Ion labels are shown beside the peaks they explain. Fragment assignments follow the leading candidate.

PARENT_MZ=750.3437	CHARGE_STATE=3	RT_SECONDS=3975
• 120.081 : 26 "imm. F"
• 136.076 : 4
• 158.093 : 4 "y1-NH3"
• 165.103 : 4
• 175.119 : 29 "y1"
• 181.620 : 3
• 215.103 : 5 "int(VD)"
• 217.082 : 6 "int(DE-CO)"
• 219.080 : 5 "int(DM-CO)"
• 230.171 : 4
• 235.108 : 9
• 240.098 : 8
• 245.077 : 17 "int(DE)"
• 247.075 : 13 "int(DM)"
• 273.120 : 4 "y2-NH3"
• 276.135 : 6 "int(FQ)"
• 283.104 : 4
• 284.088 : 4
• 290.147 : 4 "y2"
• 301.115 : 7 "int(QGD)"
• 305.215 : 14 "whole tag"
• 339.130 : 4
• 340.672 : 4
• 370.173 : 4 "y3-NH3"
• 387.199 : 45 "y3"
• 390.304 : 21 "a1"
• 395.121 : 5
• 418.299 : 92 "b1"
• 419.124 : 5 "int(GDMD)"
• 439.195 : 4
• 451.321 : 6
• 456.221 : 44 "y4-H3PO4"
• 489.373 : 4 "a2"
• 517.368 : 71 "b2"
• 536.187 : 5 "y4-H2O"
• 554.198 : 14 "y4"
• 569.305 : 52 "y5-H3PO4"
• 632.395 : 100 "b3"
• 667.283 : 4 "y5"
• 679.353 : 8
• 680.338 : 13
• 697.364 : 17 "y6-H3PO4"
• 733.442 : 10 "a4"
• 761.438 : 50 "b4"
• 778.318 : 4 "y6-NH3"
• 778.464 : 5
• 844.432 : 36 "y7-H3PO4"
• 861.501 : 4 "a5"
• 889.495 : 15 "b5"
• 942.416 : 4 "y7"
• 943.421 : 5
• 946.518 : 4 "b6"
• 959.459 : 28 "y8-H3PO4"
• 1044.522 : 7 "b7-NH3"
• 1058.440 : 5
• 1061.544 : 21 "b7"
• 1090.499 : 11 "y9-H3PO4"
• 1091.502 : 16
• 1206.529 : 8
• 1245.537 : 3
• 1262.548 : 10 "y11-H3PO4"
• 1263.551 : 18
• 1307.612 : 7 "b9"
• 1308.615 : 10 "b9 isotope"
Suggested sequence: (+304.21)-IVDEQGDMDFQIS(+79.97)PDR
Match probability: 99%
Competing matches: none close
Modified residues: a TMTpro tag on the N-terminus and phosphorylation on S13; Chemical formula: C86[13C]7H147N22[15N]2O36PS; Precursor mass error: +2.2 ppm; Backbone bonds with an ion: 13 of 15; Organism: Mus musculus; Precursor neutral mass: 2248.009 Da; Order not fixed by the main ion series: M8-D9, F10-Q11

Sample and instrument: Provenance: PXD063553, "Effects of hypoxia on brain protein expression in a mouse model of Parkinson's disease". Biological source: Mus musculus. Experimental condition: strain: C57BL/6J; material: substantia nigra; extract: phosphopeptide enrichment (Fe-NTA); method: TMTpro multiplex, Orbitrap LC-MS/MS; mixed conditions: alpha-synuclein monomer or preformed fibril injection, normoxia (21% oxygen) or hypoxia (11% oxygen). Protein digestion was performed with trypsin. Dissociation method: HCD.